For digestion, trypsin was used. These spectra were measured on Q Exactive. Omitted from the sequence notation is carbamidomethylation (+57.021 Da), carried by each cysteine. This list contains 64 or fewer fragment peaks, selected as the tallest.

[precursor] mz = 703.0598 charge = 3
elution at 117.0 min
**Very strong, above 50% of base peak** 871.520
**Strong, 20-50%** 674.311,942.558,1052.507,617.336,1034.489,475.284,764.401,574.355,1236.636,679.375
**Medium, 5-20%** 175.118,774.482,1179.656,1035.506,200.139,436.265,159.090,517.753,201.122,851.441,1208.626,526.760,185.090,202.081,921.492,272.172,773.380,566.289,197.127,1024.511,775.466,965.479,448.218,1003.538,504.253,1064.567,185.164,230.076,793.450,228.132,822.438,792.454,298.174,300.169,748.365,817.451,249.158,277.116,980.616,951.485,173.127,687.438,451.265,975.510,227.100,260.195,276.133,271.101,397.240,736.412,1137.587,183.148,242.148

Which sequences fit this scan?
{"SRPYLFSNSLAPSIVGASIK": 0.90}

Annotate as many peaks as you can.
y9 = 871.520, y10 = 942.558, b9 = 1052.507, b5 = 617.336, b9-H2O = 1034.489, y5 = 475.284, b6 = 764.401, y6 = 574.355, b11 = 1236.636, y8 = 774.482, y9^2 = 436.265, b9-H2O^2 = 517.753, y4-NH3^2 = 201.122, b7 = 851.441, b9^2 = 526.760, internal PS = 185.090, internal SN = 202.081, a9 = 1024.511, b8 = 965.479, b4 = 504.253, y16-H2O^2 = 793.450, internal VGA = 228.132, internal PSI = 298.174, b5-H2O^2 = 300.169, y7 = 687.438, y2 = 260.195, internal PSIV = 397.240, a6 = 736.412

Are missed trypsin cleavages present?
No missed cleavages.

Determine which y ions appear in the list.
y2, y5, y6, y7, y8, y9 and y10.

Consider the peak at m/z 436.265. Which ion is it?
At m/z 436.265: y9^2, corresponding to the last 9 residues (PSIVGASIK), charge 2+.

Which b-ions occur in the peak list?
b4, b5, b6, b7, b8, b9 and b11.